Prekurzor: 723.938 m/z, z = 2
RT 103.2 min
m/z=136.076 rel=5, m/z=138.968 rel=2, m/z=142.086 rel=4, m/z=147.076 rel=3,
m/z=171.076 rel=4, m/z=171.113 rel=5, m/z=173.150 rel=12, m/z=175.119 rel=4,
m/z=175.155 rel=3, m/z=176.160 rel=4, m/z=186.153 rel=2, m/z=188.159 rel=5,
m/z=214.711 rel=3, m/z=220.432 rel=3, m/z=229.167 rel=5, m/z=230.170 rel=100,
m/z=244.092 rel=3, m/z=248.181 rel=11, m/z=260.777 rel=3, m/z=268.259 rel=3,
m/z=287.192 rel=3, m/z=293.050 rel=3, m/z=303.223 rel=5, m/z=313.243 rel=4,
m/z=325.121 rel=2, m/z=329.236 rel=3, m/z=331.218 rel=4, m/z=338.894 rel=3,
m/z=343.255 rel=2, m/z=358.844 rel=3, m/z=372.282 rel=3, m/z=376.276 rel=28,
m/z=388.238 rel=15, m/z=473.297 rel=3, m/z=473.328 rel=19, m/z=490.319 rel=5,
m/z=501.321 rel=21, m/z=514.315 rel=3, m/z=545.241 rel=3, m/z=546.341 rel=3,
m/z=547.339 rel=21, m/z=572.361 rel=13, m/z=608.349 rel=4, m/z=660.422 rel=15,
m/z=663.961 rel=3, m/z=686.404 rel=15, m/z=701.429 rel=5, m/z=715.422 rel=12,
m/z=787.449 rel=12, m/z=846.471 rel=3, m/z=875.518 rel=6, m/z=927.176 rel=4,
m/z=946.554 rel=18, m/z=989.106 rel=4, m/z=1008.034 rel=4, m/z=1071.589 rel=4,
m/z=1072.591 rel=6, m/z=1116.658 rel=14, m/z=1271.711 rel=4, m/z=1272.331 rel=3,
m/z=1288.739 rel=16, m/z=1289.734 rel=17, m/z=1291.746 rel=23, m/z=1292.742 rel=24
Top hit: [TMT6plex]-TGIANTLGNK[TMT6plex]
Posterior probability: 99%
Mods: a TMT 6/10/11-plex tag on the N-terminus and a TMT 6/10/11-plex tag on K10
Chemical formula: C57[13C]8H113N15[15N]2O19
Monoisotopic mass: 1445.8608 Da
Cleavages seen: 9 of 9
Precursor neutral mass: 1445.861 Da
Stretches of unproven order: none
Peak labels: internal-GI at 171.113, cleaved tag at 230.170, a_1 at 303.223, b_1 at 331.218, y_1 at 376.276, b_2 at 388.238, y_2-17 at 473.297, a_3 at 473.328, y_2 at 490.319, b_3 at 501.321, y_3 at 547.339, b_4 at 572.361, y_4 at 660.422, b_5 at 686.404, precursor-17(2+) at 715.422, b_6 at 787.449, y_6 at 875.518, y_7 at 946.554, b_9 at 1071.589, y_9 at 1116.658

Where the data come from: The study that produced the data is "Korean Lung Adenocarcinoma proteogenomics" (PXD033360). Source organism: Homo sapiens. Sample details: material: lung tissue; clinical group: never-smoker lung adenocarcinoma without EGFR or ALK alteration; extract: tryptic peptides, high-pH reversed-phase fraction, global proteome; fraction: 12. For digestion, trypsin was used. Spectra were acquired by HCD fragmentation; the instrument was Q Exactive.